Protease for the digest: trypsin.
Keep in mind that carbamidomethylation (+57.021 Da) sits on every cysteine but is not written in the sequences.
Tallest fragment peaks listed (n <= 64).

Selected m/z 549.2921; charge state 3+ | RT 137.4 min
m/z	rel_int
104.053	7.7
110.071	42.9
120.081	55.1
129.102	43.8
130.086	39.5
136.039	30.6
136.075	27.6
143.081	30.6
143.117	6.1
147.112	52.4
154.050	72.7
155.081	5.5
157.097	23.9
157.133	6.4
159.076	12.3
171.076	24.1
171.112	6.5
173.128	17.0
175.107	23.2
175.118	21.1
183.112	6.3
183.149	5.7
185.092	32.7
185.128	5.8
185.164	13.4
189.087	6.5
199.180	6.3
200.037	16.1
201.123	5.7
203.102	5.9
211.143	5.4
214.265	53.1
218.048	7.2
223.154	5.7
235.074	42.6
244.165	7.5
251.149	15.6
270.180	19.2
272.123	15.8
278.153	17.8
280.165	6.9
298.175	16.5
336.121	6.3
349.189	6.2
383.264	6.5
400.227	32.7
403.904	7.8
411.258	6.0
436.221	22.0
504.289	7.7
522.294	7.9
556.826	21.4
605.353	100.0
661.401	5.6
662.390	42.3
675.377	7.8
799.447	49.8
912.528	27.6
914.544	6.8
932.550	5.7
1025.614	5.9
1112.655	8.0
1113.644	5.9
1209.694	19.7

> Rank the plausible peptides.
SM[+15.9949]TTPSILHILSAMK (0.99)

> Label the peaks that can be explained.
605.353 [y(11) 2+]; 147.112 [y(1)]; 799.447 [y(7)]; 129.102 [y(1)-H2O]; 110.071 [Imm-H]; 235.074 [b(2)]; 662.390 [y(6)]; 130.086 [y(1)-NH3]; 185.092 [int(PS)]; 400.227 [y(7) 2+]; 912.528 [y(8)]; 171.076 [b(2)-CH4SO]; 157.097 [int(PS-CO)]; 175.107 [int(TT-CO)]; 436.221 [y(4)]; 556.826 [y(10) 2+]; 1209.694 [y(11)]; 278.153 [y(2)]; 173.128 [int(SI-CO)]; 298.175 [int(PSI)]; 272.123 [b(3)-CH4SO]; 251.149 [int(LH)]; 159.076 [int(SA)]; 1112.655 [y(10)]; 104.053 [Imm-M]; 280.165 [int(PSI-H2O)]; 183.112 [int(SI-H2O)]; 336.121 [b(3)]; 349.189 [y(3)]; 411.258 [int(PSIL)]; 203.102 [int(TT)]; 1025.614 [y(9)]; 223.154 [int(LH-CO)]; 201.123 [int(SI)]; 661.401 [int(PSILHI)]

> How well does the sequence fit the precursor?
Compared with the calculated m/z (549.2932), the error amounts to -2.1 ppm.

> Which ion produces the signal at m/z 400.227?
The signal at m/z 400.227 is annotated y(7) 2+: the last 7 residues (HILSAMK), charge 2+.